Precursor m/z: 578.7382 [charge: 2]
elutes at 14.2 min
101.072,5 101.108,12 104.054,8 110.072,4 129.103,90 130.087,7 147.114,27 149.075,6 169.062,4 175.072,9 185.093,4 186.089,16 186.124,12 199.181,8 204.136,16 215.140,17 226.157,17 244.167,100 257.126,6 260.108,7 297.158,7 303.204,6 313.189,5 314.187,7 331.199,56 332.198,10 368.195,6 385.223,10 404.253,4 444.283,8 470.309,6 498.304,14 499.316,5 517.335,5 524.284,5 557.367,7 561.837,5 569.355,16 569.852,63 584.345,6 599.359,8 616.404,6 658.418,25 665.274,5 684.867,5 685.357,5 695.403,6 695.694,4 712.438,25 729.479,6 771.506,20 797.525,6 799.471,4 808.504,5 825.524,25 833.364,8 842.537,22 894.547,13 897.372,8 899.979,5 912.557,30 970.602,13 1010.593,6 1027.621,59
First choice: MQMTPMDM[Oxidation]R, probability 0.45; alternatively MQMTPM[Oxidation]DMR, probability 0.40
Positional isomers that this scan does not fully resolve.
Organism: Acididesulfobacillus acetoxydans
Precursor neutral mass: 1155.462 Da
Fragment assignments under the best match:
101.072,5[immonium Q] 101.108,12[unassigned] 104.054,8[immonium M] 110.072,4[unassigned] 129.103,90[unassigned] 130.087,7[unassigned] 147.114,27[unassigned] 149.075,6[unassigned] 169.062,4[unassigned] 175.072,9[unassigned] 185.093,4[unassigned] 186.089,16[unassigned] 186.124,12[unassigned] 199.181,8[unassigned] 204.136,16[unassigned] 215.140,17[unassigned] 226.157,17[unassigned] 244.167,100[unassigned] 257.126,6[unassigned] 260.108,7[b2] 297.158,7[unassigned] 303.204,6[unassigned] 313.189,5[unassigned] 314.187,7[unassigned] 331.199,56[unassigned] 332.198,10[unassigned] 368.195,6[unassigned] 385.223,10[unassigned] 404.253,4[unassigned] 444.283,8[unassigned] 470.309,6[unassigned] 498.304,14[unassigned] 499.316,5[unassigned] 517.335,5[unassigned] 524.284,5[unassigned] 557.367,7[unassigned] 561.837,5[unassigned] 569.355,16[unassigned] 569.852,63[unassigned] 584.345,6[unassigned] 599.359,8[unassigned] 616.404,6[unassigned] 658.418,25[unassigned] 665.274,5[y5] 684.867,5[unassigned] 685.357,5[unassigned] 695.403,6[unassigned] 695.694,4[unassigned] 712.438,25[unassigned] 729.479,6[unassigned] 771.506,20[unassigned] 797.525,6[unassigned] 799.471,4[unassigned] 808.504,5[unassigned] 825.524,25[unassigned] 833.364,8[y7-CH4SO] 842.537,22[unassigned] 894.547,13[unassigned] 897.372,8[y7] 899.979,5[unassigned] 912.557,30[unassigned] 970.602,13[unassigned] 1010.593,6[unassigned] 1027.621,59[unassigned]
Another precursor seems to contribute: KGQAITLISPK (2+), giving y1 at 147.114; b2 at 186.124; y2 at 244.167; y3 at 331.199; y4 at 444.283; b5 at 498.304; y5 at 557.367; y6 at 658.418; b7 at 712.438; b8 at 825.524; y8 at 842.537; b9 at 912.557; y10 at 1027.621

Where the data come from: Species: Acididesulfobacillus acetoxydans. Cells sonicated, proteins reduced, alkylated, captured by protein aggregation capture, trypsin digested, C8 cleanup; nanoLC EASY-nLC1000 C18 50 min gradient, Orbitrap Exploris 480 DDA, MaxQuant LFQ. Sample conditions: strain: DSM 29876; material: cells; medium: anoxic basal medium with glycerol and yeast extract; time: mid-exponential phase; treatment: nitrate as electron acceptor (20 mM nitrate). The sample was digested using trypsin. Run on Orbitrap Exploris 480, fragmented with HCD.